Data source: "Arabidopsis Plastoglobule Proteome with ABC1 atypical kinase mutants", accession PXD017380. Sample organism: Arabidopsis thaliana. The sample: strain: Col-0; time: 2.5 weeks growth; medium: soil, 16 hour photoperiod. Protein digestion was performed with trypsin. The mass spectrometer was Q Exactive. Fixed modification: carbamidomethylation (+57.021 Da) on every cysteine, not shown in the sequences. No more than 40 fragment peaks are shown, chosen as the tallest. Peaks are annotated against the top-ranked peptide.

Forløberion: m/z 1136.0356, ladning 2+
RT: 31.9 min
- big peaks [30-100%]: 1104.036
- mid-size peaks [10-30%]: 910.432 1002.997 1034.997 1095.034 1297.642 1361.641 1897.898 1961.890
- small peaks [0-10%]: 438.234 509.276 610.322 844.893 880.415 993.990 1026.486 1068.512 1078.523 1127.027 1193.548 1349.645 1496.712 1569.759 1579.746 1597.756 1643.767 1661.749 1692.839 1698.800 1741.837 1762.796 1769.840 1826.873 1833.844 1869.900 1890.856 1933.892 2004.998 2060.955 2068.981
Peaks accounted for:
438.23  y4
509.28  y5
610.32  y6
910.43  y9
1003.00  y19-CH4SO²⁺
1026.49  y19-NH3²⁺
1035.00  y19²⁺
1078.52  b9
1104.04  precursor-CH4SO²⁺
1127.03  precursor-H2O²⁺
1193.55  y12
1297.64  b12-CH4SO
1349.65  y13
1361.64  b12
1496.71  y14
1597.76  b15-CH4SO
1643.77  y15
1661.75  b15
1692.84  y16-CH4SO
1698.80  b16-CH4SO
1762.80  b16
1769.84  b17-CH4SO
1833.84  b17
1890.86  b18
1897.90  b19-CH4SO
1933.89  a19
1961.89  b19
2005.00  y19-CH4SO
2060.96  b20-CH4SO
2068.98  y19
Best candidate: AMPNTLM(ox)FRPADGNETAGAYK
Probability: 0.99
Modified residues: oxidation on M7
Theoretical neutral mass: 2270.0460 Da
Bond coverage: 11 of 20
Measured neutral mass: 2270.057 Da
Order not shown by the fragments: A1-M2, P3-L6, P10-D12, G13-E15, Y20-K21